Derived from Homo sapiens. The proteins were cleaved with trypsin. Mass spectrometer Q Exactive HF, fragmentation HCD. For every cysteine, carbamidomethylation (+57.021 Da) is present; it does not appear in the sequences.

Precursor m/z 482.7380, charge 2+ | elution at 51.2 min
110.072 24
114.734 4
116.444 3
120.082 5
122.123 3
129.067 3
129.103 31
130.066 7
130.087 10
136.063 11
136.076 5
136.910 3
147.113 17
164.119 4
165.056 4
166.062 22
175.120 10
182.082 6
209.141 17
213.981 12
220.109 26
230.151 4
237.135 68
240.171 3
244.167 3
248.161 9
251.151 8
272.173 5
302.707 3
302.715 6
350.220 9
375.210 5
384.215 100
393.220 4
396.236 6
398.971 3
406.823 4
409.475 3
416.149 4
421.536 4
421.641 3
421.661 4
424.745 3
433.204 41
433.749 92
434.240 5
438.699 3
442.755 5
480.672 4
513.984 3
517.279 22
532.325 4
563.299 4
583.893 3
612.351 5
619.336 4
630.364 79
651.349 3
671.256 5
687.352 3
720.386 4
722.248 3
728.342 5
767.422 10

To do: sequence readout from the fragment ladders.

For the precursor at m/z 482.7380 in charge state 2+, the neutral mass is 963.461 Da.

y ions in order from the C-terminus, measured from water plus a proton (19.018):
y1 147.113: +128.095 = K
y2 248.161: +101.048 = T
y3 434.240: +186.079 = W
y5 728.342: +294.102 = a gap that fits F + M(+15.99), or M + Y (order open)
Step from the final y ion to the whole peptide (MH+): 236.13 = a gap that fits H + V (order open)

b ions in order from the N-terminus, measured from a proton (1.007):
b2 237.135: +236.128 = a gap that fits H + V (order open)
b3 350.220: +113.085 = L/I

Joining the ladders at b 350.220 and y 434.240: 181.02 = T(+79.97)

These singly charged ions give only part of the sequence: <gap 236.128>LT(+79.97)WTK. Mass does not tell L from I, so L stands for either.

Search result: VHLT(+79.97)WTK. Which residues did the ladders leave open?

The gap of 236.128 is VH, calculated 236.127.
The whole peptide comes to 963.458 Da, against 963.461 measured.

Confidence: 99%
Fragment annotation:
- y6-H3PO4++, 384.215
- p-H3PO4++, 433.749
- y5-H3PO4+, 630.364
- b2+, 237.135
- y6++, 433.204
- y1-H2O+, 129.103
- immonium H, 110.072
- y4-H3PO4+, 517.279
- y1+, 147.113
- a2+, 209.141
- y1-NH3+, 130.087
- y6-H3PO4+, 767.422
- y2+, 248.161
- b3+, 350.220
- int(HL), 251.151
- y5+, 728.342
- y3+, 434.240
- b5-H3PO4+, 619.336
- b6-H3PO4+, 720.386
- y2-H2O+, 230.151